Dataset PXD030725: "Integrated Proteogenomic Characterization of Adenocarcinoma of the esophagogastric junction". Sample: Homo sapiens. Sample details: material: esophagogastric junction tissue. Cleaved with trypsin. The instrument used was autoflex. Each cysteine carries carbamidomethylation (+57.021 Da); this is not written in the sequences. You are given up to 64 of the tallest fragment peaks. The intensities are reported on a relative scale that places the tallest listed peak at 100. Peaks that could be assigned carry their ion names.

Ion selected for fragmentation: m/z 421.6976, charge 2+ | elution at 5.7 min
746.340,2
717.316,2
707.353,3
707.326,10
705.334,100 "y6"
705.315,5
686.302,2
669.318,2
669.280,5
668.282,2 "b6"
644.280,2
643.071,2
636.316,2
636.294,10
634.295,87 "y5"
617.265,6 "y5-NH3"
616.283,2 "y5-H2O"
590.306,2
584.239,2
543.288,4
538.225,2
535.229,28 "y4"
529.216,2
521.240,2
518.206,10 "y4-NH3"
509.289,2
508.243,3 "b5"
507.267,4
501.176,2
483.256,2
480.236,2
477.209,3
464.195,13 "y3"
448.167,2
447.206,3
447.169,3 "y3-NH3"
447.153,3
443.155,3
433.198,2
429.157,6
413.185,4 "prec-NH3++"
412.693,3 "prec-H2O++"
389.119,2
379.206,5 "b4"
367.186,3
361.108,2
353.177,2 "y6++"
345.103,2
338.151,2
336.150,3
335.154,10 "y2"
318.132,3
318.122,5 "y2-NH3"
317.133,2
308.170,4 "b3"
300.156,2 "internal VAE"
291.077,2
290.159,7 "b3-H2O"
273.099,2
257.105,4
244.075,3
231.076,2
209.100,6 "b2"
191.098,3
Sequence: HAVAECR
Conf.: 0.99
Other candidates: -
Mods: only the fixed ones; Theoretical neutral mass: 841.3865 Da; Precursor error: -6.9 ppm; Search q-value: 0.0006; From protein: Aspartyl aminopeptidase (DNPEP, Q9ULA0); Species: Homo sapiens; Specificity: one end was not made by the enzyme; Order not shown by the fragments: none